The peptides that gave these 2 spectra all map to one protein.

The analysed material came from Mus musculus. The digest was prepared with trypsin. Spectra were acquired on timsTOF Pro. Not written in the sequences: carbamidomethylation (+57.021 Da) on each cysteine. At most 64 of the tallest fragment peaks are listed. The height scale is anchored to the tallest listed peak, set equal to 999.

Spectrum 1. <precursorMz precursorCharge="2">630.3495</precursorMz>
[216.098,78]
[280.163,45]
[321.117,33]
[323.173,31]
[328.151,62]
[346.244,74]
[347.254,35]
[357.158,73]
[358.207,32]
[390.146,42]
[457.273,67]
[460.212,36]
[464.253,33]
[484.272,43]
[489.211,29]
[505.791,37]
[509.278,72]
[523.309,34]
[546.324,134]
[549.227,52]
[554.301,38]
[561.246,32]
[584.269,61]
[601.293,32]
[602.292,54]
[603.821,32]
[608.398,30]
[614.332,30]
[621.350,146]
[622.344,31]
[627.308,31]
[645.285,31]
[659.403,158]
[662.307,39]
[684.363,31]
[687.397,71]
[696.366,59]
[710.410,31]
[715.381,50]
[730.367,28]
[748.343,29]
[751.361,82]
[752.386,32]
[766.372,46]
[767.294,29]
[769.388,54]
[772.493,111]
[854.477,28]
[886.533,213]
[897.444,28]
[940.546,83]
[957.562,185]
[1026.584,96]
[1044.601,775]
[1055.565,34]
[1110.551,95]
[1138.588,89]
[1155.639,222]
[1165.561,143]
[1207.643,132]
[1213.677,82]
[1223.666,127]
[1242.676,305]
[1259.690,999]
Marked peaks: 216.098 [b2], 346.244 [y3], 457.273 [y4-H2O], 546.324 [y5], 584.269 [b6-NH3], 601.293 [b6], 621.350 [precursor-H2O^2+], 659.403 [y6], 696.366 [b7-H2O], 772.493 [y7], 886.533 [y8], 940.546 [y9-NH3], 957.562 [y9], 1026.584 [y10-H2O], 1044.601 [y10], 1155.639 [y11-NH3], 1259.690 [precursor]
Candidate: SQSANLLAEAKK, probability 0.99

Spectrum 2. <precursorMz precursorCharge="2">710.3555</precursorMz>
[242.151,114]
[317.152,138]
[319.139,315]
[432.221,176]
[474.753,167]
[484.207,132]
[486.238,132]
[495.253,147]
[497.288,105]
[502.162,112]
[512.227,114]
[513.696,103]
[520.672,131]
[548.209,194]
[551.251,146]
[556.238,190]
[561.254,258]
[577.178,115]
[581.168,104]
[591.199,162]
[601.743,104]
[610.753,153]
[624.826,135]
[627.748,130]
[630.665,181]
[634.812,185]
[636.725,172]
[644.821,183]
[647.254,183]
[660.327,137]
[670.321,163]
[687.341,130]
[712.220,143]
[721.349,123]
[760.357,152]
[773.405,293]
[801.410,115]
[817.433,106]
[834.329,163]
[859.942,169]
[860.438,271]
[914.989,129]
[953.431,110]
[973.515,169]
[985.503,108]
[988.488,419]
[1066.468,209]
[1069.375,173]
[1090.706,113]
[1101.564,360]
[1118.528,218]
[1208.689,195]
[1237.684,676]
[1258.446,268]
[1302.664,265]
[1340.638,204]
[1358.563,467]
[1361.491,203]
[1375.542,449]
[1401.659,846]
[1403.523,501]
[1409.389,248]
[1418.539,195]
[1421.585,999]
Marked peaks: 319.139 [b3], 432.221 [b4], 486.238 [y9-NH3^2+], 624.826 [y11^2+], 644.821 [y12-NH3^2+], 660.327 [y6], 773.405 [y7], 860.438 [y8], 985.503 [b9-H2O], 988.488 [y9], 1101.564 [y10], 1118.528 [b10]
Candidate: NGFIQSLKDDPSV, probability 0.99

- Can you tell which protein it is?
  Immunoglobulin G-binding protein A (spa, P38507, Staphylococcus aureus).

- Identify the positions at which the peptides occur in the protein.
  SQSANLLAEAKK (192-203), NGFIQSLKDDPSV (297-309).

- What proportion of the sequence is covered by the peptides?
  The protein has 508 residues and they cover 25 of them (5%).